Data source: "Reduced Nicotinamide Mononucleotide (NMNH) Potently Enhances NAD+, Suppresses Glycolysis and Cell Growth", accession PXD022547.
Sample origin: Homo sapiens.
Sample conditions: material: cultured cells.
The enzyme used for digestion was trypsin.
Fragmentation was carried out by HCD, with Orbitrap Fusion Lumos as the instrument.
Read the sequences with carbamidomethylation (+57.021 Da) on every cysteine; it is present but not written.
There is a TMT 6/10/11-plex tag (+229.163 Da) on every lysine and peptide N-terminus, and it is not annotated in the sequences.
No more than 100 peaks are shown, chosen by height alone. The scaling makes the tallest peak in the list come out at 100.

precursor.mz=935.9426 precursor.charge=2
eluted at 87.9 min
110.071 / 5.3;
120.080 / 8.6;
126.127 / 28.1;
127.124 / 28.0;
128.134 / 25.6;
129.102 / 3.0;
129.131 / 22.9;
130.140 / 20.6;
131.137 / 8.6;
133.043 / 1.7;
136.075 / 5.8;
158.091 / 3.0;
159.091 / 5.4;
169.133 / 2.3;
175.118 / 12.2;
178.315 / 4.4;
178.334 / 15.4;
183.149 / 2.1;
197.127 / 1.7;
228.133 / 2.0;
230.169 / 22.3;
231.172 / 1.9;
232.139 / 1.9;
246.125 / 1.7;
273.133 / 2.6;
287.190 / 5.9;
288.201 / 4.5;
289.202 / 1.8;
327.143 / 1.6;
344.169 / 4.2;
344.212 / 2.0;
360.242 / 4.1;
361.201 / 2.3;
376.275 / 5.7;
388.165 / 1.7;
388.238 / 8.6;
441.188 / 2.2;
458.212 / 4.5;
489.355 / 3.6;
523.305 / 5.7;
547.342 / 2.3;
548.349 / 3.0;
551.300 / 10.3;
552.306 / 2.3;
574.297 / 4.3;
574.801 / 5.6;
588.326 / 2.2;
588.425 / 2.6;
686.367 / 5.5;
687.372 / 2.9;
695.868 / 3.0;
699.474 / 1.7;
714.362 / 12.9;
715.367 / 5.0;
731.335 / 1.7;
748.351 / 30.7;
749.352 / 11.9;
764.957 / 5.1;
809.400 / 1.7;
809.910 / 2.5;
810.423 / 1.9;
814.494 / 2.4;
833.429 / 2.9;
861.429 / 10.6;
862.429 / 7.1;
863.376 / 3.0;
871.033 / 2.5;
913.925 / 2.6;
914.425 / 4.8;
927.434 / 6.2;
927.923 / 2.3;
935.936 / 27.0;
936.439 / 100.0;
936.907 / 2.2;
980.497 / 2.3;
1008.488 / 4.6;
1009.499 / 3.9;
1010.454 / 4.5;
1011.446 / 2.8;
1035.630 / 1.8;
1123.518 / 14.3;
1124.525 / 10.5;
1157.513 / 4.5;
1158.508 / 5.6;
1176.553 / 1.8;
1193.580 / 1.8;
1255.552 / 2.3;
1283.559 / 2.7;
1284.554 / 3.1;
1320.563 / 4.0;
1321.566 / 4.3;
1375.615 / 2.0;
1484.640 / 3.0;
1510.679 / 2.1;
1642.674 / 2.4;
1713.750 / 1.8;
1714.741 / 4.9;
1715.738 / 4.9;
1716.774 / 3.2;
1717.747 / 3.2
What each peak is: 175.118 y1, 588.326 y4, 748.351 y5, 863.376 y6, 1010.454 y7, 1157.513 y8, 1320.563 y9, 287.190 b1, 388.238 b2, 551.300 b3, 714.362 b4, 861.429 b5, 1008.488 b6, 1123.518 b7, 1283.559 b8, 1510.679 b10, 158.091 y1-NH3, 344.169 y2-NH3, 458.212 y3-NH3, 360.242 a2, 523.305 a3, 686.367 a4, 833.429 a5, 980.497 a6, 1255.552 a8, 935.936 precursor^2, 228.133 internal-LN, 388.165 internal-CLN, 120.080 F immonium, 133.043 C(cam) immonium, 136.075 Y immonium, 159.091 W immonium, 230.169 whole tag, 126.127 reporter, 127.124 reporter, 128.134 reporter, 129.131 reporter, 130.140 reporter, 131.137 reporter, 231.172 whole tag iso1, 552.306 b3 iso1, 687.372 a4 iso1, 715.367 b4 iso1, 749.352 y5 iso1, 862.429 b5 iso1, 1009.499 b6 iso1, 1124.525 b7 iso1, 1158.508 y8 iso1, 1284.554 b8 iso1, 1321.566 y9 iso1
Match: GTYYFFDCLNWR
Conf.: 99%
Modified residues: only the fixed ones; Cleavages seen: 10 of 11; From protein: CCR4-NOT transcription complex subunit 2 (CNOT2, Q9NZN8)